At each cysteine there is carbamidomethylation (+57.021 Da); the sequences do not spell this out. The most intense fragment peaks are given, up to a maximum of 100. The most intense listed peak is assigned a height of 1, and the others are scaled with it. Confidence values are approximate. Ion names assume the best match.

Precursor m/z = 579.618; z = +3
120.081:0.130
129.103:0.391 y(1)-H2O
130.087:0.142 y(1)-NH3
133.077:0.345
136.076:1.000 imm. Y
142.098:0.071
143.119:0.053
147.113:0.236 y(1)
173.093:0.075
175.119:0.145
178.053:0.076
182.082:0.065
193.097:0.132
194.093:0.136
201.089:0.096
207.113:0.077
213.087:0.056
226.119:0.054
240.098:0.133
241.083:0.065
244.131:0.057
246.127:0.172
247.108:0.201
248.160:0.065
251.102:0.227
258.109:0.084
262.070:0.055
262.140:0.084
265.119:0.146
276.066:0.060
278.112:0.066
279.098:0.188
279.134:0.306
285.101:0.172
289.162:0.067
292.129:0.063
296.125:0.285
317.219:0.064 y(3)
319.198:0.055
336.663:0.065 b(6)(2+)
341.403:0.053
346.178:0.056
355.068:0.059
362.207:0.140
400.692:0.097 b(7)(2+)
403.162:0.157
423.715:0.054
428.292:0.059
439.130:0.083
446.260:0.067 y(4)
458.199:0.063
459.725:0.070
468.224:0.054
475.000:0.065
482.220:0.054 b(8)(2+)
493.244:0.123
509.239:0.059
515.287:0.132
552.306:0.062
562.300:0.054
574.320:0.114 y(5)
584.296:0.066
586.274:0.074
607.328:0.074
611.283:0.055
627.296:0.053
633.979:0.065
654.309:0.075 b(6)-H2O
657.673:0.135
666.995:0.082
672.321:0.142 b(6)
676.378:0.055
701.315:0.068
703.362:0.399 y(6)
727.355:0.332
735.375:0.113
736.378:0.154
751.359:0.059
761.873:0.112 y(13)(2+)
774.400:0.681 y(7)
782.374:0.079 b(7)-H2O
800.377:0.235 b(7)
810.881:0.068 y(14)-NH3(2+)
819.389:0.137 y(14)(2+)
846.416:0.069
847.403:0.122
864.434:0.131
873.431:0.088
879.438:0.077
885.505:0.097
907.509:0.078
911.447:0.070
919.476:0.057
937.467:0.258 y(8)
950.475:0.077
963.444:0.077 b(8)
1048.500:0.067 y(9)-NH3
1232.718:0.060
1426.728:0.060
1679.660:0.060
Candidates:
1) VDKEAEQYAEQEGIK (confidence 99%)
Modifications: none
Chemical formula: C74H117N19O29
Bond coverage: 10 of 14
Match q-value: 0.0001
Species: Saccharomyces cerevisiae

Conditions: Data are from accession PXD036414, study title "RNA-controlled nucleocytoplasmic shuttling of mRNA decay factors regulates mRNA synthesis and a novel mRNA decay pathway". Sample from Saccharomyces cerevisiae. Sample conditions: treatment: anti-FLAG pull-down (bait Xrn1-FLAG); extract: SDS-PAGE in-gel tryptic digest. The protein sample was treated with trypsin for digestion. Acquired on Q Exactive with HCD.